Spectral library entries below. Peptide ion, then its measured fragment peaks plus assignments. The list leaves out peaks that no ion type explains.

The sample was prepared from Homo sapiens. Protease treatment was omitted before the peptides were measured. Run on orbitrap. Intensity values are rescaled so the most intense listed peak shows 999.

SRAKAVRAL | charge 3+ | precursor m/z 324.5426
[72.08,171] <immonium V>
[84.08,358] <immonium K-NH3>
[86.10,240] <immonium L/I>
[132.10,34] <y1>
[222.14,22] <b4(2+)>
[227.11,195] <b2-NH3>
[244.14,164] <b2>
[287.18,61] <a3>
[315.18,122] <b3>
[342.21,35] <y3-NH3>
[356.24,66] <internal RAK>
[359.24,218] <y3>
[385.24,62] <b7(2+)>
[398.25,39] <internal AVRA>
[412.25,24] <b8-NH3(2+)>
[426.25,28] <b4-NH3>
[443.27,217] <b4>
[458.31,503] <y4>
[496.30,228] <b5-H2O>
[514.31,174] <b5>
[529.35,560] <y5>
[971.61,999] <precursor>
ID confidence: 99%

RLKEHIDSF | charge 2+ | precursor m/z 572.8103
[84.08,148] <immonium K-NH3>
[86.10,595] <immonium L/I>
[102.06,31] <immonium E>
[110.07,95] <immonium H>
[112.09,27] <immonium R-NH3>
[120.08,61] <immonium F>
[166.09,98] <y1>
[253.12,122] <y2>
[350.13,41] <y3-H2O>
[398.29,33] <b3>
[527.34,80] <b4>
[618.29,43] <y5>
[636.40,197] <a5>
[664.39,638] <b5>
[749.48,884] <a6>
[777.47,761] <b6>
[892.51,999] <b7>
[951.53,124] <a8>
[961.52,151] <b8-H2O>
[979.54,431] <b8>
ID confidence: 99%

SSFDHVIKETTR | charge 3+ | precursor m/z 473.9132
[102.06,139] <immonium E>
[110.07,112] <immonium H>
[120.08,238] <immonium F>
[147.08,345] <a2>
[175.07,190] <b2>
[175.12,103] <y1>
[207.11,73] <internal SF-CO>
[209.14,50] <internal HV-CO>
[235.11,22] <internal SF>
[237.13,71] <internal HV>
[253.09,97] <internal DH>
[276.17,27] <y2>
[317.68,55] <y5(2+)>
[352.16,72] <internal DHV>
[374.22,22] <y6(2+)>
[377.21,162] <y3>
[400.16,165] <internal FDH>
[465.25,27] <internal DHVI>
[487.19,42] <internal SFDH>
[499.23,103] <internal FDHV>
[506.26,343] <y4>
[546.23,25] <a5>
[556.22,22] <b5-H2O>
[574.23,70] <b5>
[617.33,43] <y5-NH3>
[634.35,374] <y5>
[645.30,21] <a6>
[655.28,20] <b6-H2O>
[673.29,109] <b6>
[747.44,621] <y6>
[786.38,37] <b7>
[846.50,352] <y7>
[965.55,21] <y8-H2O>
[983.57,654] <y8>
[1080.58,121] <y9-H2O>
[1098.59,450] <y9>
[1227.65,236] <y10-H2O>
[1245.66,999] <y10>
[1314.68,145] <y11-H2O>
[1332.69,778] <y11>
ID confidence: 99%

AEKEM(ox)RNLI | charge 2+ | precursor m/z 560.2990
[84.04,91] <immonium E-H2O>
[84.08,222] <immonium K-NH3>
[86.10,242] <immonium L/I>
[87.06,48] <immonium N>
[102.06,131] <immonium E>
[132.10,44] <y1>
[173.09,282] <a2>
[201.09,180] <b2>
[329.18,44] <b3>
[451.75,68] <y7-NH3(2+)>
[458.22,83] <b4>
[515.33,43] <y4>
[598.37,174] <y5-CH4SO>
[662.37,143] <y5>
[727.41,394] <y6-CH4SO>
[791.41,381] <y6>
[875.40,224] <b7>
[919.50,753] <y7>
[924.49,97] <b8-CH4SO>
[960.50,483] <a8>
[971.46,72] <b8-NH3>
[988.49,277] <b8>
[1030.53,74] <y8-H2O>
[1048.54,94] <y8>
[1119.58,999] <precursor>
ID confidence: 99%